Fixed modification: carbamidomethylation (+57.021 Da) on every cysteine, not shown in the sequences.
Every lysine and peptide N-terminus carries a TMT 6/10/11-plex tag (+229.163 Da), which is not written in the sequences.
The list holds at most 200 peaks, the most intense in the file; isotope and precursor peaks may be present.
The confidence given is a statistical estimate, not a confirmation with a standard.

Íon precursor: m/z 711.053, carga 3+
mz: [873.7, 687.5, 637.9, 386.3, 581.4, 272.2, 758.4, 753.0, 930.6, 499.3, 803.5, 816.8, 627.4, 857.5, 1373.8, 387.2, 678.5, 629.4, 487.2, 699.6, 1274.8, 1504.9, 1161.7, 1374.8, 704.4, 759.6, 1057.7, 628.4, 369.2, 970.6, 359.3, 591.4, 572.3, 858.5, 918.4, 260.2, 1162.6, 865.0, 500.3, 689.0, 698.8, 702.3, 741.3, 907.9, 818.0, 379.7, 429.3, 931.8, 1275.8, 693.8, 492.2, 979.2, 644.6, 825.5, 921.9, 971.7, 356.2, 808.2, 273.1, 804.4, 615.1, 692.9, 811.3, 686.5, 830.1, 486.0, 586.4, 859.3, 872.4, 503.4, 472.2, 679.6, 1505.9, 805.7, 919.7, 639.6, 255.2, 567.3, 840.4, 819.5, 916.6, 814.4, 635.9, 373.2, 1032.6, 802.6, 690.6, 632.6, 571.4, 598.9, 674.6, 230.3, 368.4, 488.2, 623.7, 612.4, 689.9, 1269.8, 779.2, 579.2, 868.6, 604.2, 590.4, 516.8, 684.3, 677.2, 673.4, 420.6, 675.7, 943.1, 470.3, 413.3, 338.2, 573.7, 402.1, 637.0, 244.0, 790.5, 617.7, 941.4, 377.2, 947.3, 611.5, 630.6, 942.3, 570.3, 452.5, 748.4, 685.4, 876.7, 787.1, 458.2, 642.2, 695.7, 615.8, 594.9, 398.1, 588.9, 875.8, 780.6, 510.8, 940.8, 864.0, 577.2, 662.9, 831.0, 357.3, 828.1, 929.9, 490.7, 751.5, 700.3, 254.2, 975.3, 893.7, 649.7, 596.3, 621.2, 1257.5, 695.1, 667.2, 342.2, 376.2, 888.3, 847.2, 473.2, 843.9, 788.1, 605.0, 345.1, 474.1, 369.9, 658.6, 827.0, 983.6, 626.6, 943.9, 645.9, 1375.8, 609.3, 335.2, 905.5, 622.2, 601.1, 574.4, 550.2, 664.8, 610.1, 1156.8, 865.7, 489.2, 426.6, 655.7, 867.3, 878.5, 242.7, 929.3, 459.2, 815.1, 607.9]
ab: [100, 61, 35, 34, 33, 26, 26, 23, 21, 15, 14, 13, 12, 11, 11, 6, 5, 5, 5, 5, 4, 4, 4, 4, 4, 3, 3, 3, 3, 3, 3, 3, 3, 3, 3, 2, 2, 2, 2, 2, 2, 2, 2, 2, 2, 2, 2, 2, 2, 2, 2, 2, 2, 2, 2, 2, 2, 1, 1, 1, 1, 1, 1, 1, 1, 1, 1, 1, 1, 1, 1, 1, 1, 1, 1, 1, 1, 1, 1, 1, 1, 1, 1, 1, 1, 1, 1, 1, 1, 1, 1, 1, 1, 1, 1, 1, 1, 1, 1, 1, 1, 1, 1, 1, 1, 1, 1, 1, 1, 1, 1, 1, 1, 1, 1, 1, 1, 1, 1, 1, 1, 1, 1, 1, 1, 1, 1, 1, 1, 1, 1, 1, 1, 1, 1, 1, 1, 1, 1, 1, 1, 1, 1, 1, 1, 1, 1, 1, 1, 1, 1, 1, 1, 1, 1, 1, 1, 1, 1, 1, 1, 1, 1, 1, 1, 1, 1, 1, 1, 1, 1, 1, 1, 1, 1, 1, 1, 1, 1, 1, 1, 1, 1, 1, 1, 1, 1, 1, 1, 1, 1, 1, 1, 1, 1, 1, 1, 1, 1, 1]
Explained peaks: 272.2 y2 | 386.3 y3 | 499.3 y4 | 627.4 y5 | 758.4 y6 | 857.5 y7 | 970.6 y8 | 591.4 b3 | 704.4 b4 | 803.5 b5 | 918.4 b6 | 1161.7 b8 | 581.4 b8²⁺ | 1274.8 b9 | 637.9 b9²⁺ | 1373.8 b10 | 687.5 b10²⁺ | 1504.9 b11 | 753.0 b11²⁺ | 816.8 b12²⁺ | 873.7 b13²⁺ | 930.6 b14²⁺ | 369.2 y3-NH3 | 572.3 b8-H2O²⁺ | 678.5 b10-H2O²⁺ | 387.2 y3 13C | 500.3 y4 13C | 628.4 y5 13C | 759.6 y6 13C | 804.4 b5 13C | 858.5 y7 13C | 971.7 y8 13C | 1162.6 b8 13C | 1275.8 b9 13C | 1374.8 b10 13C | 1505.9 b11 13C
Likeliest peptide: FDVLVDNELVMQLNPR
Assignment confidence: 99%
Monoisotopic mass: 2130.1346 Da
Protein: Neutral alpha-glucosidase AB (PAPYR_5226, A0ABQ8UL30)
Protein positions: 147-162
Observed mass: 2130.137 Da
Order taken from the database: F1-V3, N7-E8, P15-R16

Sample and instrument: Sample source (organism): Paratrimastix pyriformis. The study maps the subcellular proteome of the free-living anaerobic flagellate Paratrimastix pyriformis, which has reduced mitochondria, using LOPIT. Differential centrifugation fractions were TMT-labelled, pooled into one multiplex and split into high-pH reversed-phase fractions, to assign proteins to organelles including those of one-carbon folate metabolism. Sample conditions: material: cells; tmt channels: differential centrifugation subcellular fractions (LOPIT). The proteins underwent trypsin digestion. Precursors were fragmented using CID; instrument: Orbitrap Fusion. MS2 resolution: low (0.5 m/z tolerance).